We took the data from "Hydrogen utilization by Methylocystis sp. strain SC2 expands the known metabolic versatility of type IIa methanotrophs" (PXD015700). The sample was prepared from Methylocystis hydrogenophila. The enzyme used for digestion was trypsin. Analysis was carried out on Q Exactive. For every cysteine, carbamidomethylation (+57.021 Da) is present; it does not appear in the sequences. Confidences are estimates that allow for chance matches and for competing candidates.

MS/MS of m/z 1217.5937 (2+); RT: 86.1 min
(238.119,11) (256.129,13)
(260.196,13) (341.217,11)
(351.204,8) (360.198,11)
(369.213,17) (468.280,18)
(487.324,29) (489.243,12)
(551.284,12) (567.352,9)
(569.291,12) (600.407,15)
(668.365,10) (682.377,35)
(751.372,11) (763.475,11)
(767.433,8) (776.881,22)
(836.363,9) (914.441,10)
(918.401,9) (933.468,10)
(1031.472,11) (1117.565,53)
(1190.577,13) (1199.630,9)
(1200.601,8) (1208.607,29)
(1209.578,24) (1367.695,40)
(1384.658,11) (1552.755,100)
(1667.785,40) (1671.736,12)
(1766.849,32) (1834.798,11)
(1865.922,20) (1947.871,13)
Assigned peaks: [(360.198, "y4"), (489.243, "y5"), (751.372, "y7"), (914.441, "y8"), (1190.577, "y10"), (1384.658, "y12"), (1552.755, "y14"), (776.881, "y14++"), (1667.785, "y15"), (1766.849, "y16"), (1865.922, "y17"), (933.468, "y17++"), (1117.565, "y21++"), (569.291, "b6"), (668.365, "b7"), (767.433, "b8"), (551.284, "b6-H2O"), (1208.607, "prec-H2O++"), (238.119, "PGT-H2O internal"), (256.129, "PGT internal"), (369.213, "PGTI internal"), (468.280, "PGTIV internal"), (567.352, "PGTIVV internal")]
Candidates, best first:
1. EAPGTIVVDPAGHYLYYVEAGGR - 90%
Modifications: none | Molecular formula: C111H164N28O34 | Precursor error: -9.7 ppm | Bond coverage: 11 of 22 | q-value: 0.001 | Measured neutral mass: 2433.173 Da | Order not shown by the fragments: E1-A2, P3-I6, P10-A11, G12-H13, Y14-L15, Y17-V18, A20-R23